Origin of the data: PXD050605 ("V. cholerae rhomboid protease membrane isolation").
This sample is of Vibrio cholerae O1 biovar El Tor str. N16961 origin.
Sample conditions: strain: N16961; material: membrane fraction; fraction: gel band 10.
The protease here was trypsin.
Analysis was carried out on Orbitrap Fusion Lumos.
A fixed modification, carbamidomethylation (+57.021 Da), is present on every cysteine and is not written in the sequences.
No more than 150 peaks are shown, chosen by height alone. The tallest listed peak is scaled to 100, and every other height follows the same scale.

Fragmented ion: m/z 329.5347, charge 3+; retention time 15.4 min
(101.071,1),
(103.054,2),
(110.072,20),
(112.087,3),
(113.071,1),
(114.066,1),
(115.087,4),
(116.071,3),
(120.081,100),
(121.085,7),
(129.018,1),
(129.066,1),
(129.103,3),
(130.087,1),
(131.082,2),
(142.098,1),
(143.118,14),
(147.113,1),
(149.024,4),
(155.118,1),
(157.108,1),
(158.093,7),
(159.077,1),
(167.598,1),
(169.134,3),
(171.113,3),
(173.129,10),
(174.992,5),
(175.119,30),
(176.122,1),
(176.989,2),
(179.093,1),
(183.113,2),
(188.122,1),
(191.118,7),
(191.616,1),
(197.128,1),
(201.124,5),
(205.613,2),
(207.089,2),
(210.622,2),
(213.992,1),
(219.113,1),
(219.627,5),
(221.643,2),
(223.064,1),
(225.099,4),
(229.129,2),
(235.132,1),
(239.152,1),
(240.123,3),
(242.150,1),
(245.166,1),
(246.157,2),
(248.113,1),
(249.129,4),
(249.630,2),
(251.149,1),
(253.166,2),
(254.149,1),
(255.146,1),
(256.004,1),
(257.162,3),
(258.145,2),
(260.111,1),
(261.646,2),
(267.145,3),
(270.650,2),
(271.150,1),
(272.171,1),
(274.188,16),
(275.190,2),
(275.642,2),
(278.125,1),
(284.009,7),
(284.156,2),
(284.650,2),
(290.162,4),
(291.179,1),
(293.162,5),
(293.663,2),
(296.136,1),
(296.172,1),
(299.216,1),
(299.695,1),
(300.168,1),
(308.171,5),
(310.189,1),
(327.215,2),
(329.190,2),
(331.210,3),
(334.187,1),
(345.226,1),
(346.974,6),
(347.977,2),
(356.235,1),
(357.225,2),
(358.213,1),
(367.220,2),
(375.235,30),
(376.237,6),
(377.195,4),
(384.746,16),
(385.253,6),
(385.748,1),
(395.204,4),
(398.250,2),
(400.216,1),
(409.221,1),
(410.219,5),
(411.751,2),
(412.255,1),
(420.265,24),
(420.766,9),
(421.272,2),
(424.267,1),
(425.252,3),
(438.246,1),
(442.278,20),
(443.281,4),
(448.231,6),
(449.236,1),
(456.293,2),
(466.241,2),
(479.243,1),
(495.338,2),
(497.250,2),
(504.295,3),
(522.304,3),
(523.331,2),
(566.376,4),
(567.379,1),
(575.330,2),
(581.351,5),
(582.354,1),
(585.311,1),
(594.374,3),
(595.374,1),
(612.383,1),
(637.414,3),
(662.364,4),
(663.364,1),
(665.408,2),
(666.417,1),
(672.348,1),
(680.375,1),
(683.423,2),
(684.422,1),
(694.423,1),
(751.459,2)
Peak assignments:
internal AG-CO	101.071
immonium R-NH3	112.087
immonium F	120.081
immonium F M+1	121.085
internal AG	129.066
y1-H2O	157.108
y1-NH3	158.093
internal PV-CO	169.134
y1	175.119
y1 M+1	176.122
a2	191.118
internal PV	197.128
b2	219.113
y4++	221.643
y2-NH3	229.129
internal AGL	242.150
y2	246.157
y5-NH3++	291.179
y5++	299.695
y3-H2O	327.215
y3	345.226
y6++	356.235
y7++	384.746
internal AGLR	398.250
y8-NH3++	411.751
y8-NH3++ M+1	412.255
y8++	420.265
y8++ M+1	420.766
y4-H2O	424.267
y4-NH3	425.252
y4	442.278
y4 M+1	443.281
y5-NH3	581.351
y5-NH3 M+1	582.354
y7-NH3	751.459
Candidate: FAGLRPVAR (prob. 99%)
Theoretical neutral mass: 985.5821 Da
Precursor error: +0.1 ppm
Intensity explained: 45%
Bonds covered: 8 of 8
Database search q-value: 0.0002
From protein: DNA-binding transcriptional regulator BolA (bolA, Q9KPS0)
Probably mixed in: GLHSAFTVR (3+, m/z 329.85): b2 171.113, y2 274.188, b3 308.171, y3 375.235, b4 395.204, b5 466.241, y4 522.304, y6 680.375